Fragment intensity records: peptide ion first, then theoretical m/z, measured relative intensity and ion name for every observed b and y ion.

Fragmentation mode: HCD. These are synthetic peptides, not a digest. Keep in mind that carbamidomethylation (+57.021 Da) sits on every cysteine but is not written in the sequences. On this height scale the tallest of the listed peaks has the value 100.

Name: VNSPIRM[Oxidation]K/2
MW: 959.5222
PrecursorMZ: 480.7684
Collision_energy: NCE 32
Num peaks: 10
147.113 100 y1
214.119 88 b2
301.151 20 b3
330.697 24 y5(2+)
374.213 59 y6(2+)
431.234 50 y7(2+)
450.249 13 y3
660.386 93 y5
747.418 97 y6
861.461 35 y7

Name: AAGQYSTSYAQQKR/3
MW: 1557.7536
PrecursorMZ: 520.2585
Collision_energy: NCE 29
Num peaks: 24
143.081 36 b2
175.119 7 y1
200.103 5 b3
280.169 1 y4(2+)
303.214 4 y2
315.688 2 y5(2+)
328.162 6 b4
397.219 3 y6(2+)
431.272 6 y3
440.735 11 y7(2+)
491.259 20 y8(2+)
534.775 55 y9(2+)
559.331 10 y4
616.307 100 y10(2+)
630.368 17 y5
680.336 9 y11(2+)
708.847 95 y12(2+)
744.365 18 y13(2+)
766.337 1 b8
793.432 12 y6
880.464 13 y7
981.511 9 y8
1068.543 10 y9
1231.607 5 y10

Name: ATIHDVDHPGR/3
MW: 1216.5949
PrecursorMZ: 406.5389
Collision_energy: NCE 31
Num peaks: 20
165.100 20 y3(2+)
173.092 12 b2
175.119 26 y1
232.140 10 y2
233.630 17 y4(2+)
291.143 5 y5(2+)
329.193 93 y3
340.677 5 y6(2+)
398.191 15 y7(2+)
445.212 4 b8(2+)
466.252 35 y4
466.720 100 y8(2+)
523.262 14 y9(2+)
538.262 7 b5
573.786 5 y10(2+)
581.279 13 y5
680.347 10 y6
752.357 13 b7
795.374 29 y7
932.433 4 y8

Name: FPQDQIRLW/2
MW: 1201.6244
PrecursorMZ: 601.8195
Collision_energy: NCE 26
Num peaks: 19
205.097 7 y1
245.128 10 b2
318.181 4 y2
373.187 3 b3
443.233 4 b7(2+)
474.282 12 y3
479.759 6 y7(2+)
488.214 5 b4
499.775 8 b8(2+)
528.285 100 y8(2+)
587.366 6 y4
616.273 3 b5
715.425 7 y5
729.357 4 b6
830.452 17 y6
885.458 4 b7
958.510 23 y7
998.542 4 b8
1055.563 5 y8

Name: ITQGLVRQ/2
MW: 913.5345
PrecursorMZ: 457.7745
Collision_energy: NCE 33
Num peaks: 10
147.076 5 y1
215.139 12 b2
303.178 25 y2
350.709 1 y6(2+)
400.219 3 b4
402.246 21 y3
515.330 12 y4
572.352 100 y5
700.410 69 y6
801.458 45 y7

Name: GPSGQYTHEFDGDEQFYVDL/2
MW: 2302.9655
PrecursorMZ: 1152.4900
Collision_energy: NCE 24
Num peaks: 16
247.129 13 y2
427.194 9 b5
509.261 20 y4
656.329 18 y5
824.829 54 b15(2+)
898.363 81 b16(2+)
957.406 19 b9
979.895 100 b17(2+)
1029.429 77 b18(2+)
1086.943 71 b19(2+)
1104.474 15 b10
1219.501 30 b11
1391.550 12 b13
1520.592 10 b14
1648.651 24 b15
1795.719 19 b16